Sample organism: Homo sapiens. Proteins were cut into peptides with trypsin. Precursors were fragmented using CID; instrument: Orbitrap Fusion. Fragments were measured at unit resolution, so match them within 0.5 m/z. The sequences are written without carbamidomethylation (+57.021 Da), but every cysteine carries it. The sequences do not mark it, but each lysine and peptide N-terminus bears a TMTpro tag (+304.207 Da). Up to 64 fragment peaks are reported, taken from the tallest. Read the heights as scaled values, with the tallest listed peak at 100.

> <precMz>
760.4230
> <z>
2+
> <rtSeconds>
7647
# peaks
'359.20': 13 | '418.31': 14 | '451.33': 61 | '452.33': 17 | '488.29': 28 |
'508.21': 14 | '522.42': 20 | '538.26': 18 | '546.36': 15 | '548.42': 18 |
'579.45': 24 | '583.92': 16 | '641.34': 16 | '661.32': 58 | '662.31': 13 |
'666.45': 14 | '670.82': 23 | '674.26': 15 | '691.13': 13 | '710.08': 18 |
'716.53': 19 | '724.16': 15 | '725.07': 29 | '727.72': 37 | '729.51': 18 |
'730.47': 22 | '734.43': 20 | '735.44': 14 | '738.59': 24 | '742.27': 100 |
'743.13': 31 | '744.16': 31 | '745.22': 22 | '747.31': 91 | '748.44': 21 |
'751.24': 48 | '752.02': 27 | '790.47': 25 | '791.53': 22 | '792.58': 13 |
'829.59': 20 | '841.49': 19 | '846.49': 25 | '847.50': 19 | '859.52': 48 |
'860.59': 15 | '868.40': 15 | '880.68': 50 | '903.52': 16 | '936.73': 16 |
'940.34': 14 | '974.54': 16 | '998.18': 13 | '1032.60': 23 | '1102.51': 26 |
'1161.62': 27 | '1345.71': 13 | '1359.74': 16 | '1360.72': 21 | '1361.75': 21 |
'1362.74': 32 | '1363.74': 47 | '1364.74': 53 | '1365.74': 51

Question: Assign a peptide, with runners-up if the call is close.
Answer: LQDEIEEALR
Chance of being right: 0.99
Close rivals: none close

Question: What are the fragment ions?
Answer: 661.32 b3 | 751.24 precursor-H2O++ | 859.52 y7 | 488.29 y4 | 1161.62 b7 | 1102.51 y9 | 790.47 b4 | 1032.60 b6 | 730.47 y6 | 841.49 y7-H2O | 903.52 b5 | 974.54 y8 | 546.36 b2 | 860.59 y7 isotope | 418.31 b1 | 359.20 y3 | 662.31 b3 isotope | 1345.71 b9

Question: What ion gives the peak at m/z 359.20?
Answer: Identity of m/z 359.20: y3 - the last 3 residues (ALR), charge 1+.

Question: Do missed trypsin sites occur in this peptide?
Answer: No missed sites.

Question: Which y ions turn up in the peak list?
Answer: y3, y4, y6, y7, y8 and y9.